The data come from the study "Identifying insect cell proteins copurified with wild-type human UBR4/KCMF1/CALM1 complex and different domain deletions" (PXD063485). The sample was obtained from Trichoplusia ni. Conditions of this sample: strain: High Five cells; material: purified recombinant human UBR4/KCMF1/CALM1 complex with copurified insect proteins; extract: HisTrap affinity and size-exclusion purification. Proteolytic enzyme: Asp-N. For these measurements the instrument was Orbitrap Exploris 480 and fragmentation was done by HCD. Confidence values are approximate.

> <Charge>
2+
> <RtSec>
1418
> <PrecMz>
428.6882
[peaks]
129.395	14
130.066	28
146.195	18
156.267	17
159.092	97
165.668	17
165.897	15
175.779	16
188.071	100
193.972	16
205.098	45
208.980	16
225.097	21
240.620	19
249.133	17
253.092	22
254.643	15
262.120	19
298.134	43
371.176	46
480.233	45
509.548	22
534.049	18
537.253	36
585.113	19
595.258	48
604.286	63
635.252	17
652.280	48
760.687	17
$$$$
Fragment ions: y1 205.098 | y2 262.120 | y5 604.286 | y6^2+ 371.176 | b2 253.092 | b4 480.233 | b4^2+ 240.620 | b5 595.258 | b5^2+ 298.134 | b6 652.280 | b6-17 635.252 | a2 225.097 | imm W 159.092
Best candidate: DHRAN[Deamidated]GW - 0.99
Theoretical neutral mass: 855.3624 Da; Precursor mass error: -0.6 ppm; Cleavages seen: 5 of 6; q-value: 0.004; Residues whose order the peaks leave open: R3-A4